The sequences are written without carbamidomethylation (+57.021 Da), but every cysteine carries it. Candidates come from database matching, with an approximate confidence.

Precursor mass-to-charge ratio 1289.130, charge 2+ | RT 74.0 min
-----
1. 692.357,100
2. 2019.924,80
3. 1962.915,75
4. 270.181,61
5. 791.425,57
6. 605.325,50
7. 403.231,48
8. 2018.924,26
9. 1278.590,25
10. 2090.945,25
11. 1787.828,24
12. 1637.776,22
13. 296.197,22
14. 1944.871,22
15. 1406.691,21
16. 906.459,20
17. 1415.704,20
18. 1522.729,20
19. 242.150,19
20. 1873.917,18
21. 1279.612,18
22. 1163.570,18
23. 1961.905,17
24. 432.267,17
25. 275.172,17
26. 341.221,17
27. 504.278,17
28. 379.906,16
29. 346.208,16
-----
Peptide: VGLAFAGPVEDDKDWADVSTTGAQK, very high
Modifications: none
Calculated monoisotopic mass: 2576.2395 Da
Neutral mass: 2576.245 Da
Residues whose order the peaks leave open: V1-L3, F5-A6, P8-D12, W15-A16, Q24-K25
Ion assignments: 692.357 y7; 270.181 b3; 791.425 y8; 605.325 y6; 403.231 y4; 2018.924 y19; 1278.590 y12; 1944.871 y18-17; 1406.691 y13; 906.459 y9; 242.150 GLA internal; 1163.570 y11; 1961.905 y18; 275.172 y2; 341.221 b4; 504.278 y5; 346.208 y3

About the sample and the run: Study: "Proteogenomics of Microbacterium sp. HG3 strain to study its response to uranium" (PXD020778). In terms of species, the sample is from Microbacterium sp. Conditions of this sample: strain: HG3. Protease for the digest: trypsin. Recorded on Q Exactive HF.